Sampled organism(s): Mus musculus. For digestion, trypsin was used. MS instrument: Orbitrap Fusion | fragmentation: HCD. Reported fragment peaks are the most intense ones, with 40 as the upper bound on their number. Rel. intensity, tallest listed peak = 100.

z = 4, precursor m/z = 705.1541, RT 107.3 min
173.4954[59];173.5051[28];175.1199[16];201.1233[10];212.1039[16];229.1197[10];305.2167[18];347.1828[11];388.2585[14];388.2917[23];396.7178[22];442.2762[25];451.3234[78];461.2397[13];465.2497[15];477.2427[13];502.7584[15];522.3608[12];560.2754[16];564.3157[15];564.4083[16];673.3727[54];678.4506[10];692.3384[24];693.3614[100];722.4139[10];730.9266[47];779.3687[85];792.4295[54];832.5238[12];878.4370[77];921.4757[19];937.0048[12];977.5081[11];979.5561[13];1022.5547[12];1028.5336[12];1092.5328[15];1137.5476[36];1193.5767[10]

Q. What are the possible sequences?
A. (tmtpro)-HVTEQEK(tmtpro)PEEGLGPNIK(tmtpro) (99%)

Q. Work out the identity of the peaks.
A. 305.2167: whole tag; 388.2585: y4++; 442.2762: b1; 451.3234: y1; 564.4083: y2; 678.4506: y3; 722.4139: b7-NH3++; 730.9266: b7++; 832.5238: y5; 937.0048: b11++; 1028.5336: b6
Another precursor seems to contribute: (tmtpro)-C(cam)VEVETDVVSNTSGSAR, 3+, precursor 705.35. Ions: 175.1199: y1; 477.2427: y5; 564.3157: b2; 692.3384: y7; 693.3614: b3; 779.3687: y8; 792.4295: b4; 878.4370: y9; 921.4757: b5; 977.5081: y10; 1092.5328: y11; 1137.5476: b7; 1193.5767: y12